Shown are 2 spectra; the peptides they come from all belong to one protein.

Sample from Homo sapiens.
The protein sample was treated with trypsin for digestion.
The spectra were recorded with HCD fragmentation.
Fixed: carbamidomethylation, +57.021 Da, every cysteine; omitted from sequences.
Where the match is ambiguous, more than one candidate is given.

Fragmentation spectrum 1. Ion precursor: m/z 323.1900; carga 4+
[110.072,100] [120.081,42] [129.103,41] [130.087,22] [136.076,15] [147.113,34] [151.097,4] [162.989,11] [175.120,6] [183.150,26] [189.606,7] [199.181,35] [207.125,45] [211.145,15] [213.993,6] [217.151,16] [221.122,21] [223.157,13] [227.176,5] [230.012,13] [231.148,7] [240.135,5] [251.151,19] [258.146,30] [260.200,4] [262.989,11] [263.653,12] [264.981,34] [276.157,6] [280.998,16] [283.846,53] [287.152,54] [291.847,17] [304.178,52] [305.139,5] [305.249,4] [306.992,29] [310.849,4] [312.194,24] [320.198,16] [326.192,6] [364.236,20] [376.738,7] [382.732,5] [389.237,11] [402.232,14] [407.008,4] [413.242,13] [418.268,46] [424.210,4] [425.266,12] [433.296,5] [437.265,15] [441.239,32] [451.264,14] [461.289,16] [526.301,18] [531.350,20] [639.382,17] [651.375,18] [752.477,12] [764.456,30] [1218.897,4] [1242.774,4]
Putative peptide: FRHPLLHIQ(deam)K
Confidence: 90%
What each peak is: 110.072 [immonium H]; 120.081 [immonium F]; 129.103 [y1-H2O]; 130.087 [y1-NH3]; 147.113 [y1]; 183.150 [internal PL-CO]; 199.181 [internal LL-CO]; 211.145 [internal PL]; 221.122 [b3 2+]; 223.157 [internal LH-CO]; 227.176 [internal LL]; 251.151 [internal LH]; 258.146 [y2-H2O]; 263.653 [y4 2+]; 276.157 [y2]; 283.846 [y7 3+]; 287.152 [b2-NH3]; 304.178 [b2]; 320.198 [y5 2+]; 326.192 [b5 2+]; 364.236 [internal LLH]; 376.738 [y6 2+]; 382.732 [b6 2+]; 389.237 [y3]; 413.242 [a3]; 424.210 [b3-NH3]; 425.266 [y7 2+]; 441.239 [b3]; 451.264 [b7 2+]; 461.289 [internal HPLL]; 526.301 [y4]; 639.382 [y5]; 651.375 [b5]; 752.477 [y6]; 764.456 [b6]

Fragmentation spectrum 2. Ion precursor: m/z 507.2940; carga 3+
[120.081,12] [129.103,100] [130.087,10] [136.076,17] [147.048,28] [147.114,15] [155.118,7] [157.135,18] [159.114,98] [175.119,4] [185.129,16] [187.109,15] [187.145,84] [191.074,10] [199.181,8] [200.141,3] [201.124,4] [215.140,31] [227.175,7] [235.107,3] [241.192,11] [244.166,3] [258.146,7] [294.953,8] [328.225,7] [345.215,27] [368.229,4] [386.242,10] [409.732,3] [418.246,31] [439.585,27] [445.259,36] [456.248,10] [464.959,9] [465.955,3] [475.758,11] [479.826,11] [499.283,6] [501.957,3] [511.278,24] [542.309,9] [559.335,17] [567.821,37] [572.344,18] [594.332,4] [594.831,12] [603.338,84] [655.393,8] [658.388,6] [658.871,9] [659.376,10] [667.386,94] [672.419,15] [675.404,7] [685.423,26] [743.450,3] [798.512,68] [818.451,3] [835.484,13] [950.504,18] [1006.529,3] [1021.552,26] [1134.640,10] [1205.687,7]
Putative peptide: SVKALADYIRQQK
Confidence: 99%
What each peak is: 129.103 [y1-H2O]; 130.087 [y1-NH3]; 136.076 [immonium Y]; 147.114 [y1]; 157.135 [internal AL-CO]; 159.114 [a2]; 185.129 [internal AL]; 187.109 [b2]; 200.141 [internal KA]; 258.146 [y2-NH3]; 368.229 [b4-H2O]; 386.242 [b4]; 409.732 [y6-NH3 2+]; 418.246 [y6 2+]; 445.259 [y11 3+]; 475.758 [y7 2+]; 511.278 [y8 2+]; 542.309 [y4-NH3]; 559.335 [y4]; 567.821 [y9 2+]; 594.332 [y10-H2O 2+]; 594.831 [y10-NH3 2+]; 603.338 [y10 2+]; 655.393 [y5-NH3]; 658.388 [y11-H2O 2+]; 658.871 [y11-NH3 2+]; 659.376 [y11-NH3 2+ isotope]; 667.386 [y11 2+]; 672.419 [y5]; 818.451 [y6-NH3]; 835.484 [y6]; 950.504 [y7]; 1021.552 [y8]; 1134.640 [y9]

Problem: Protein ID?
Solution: Endoplasmic reticulum resident protein 44 (ERP44, Q9BS26).

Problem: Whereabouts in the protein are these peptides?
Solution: SVKALADYIRQQK (128-140), FRHPLLHIQK (304-313).

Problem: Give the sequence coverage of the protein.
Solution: 23 of 406 residues covered (6%).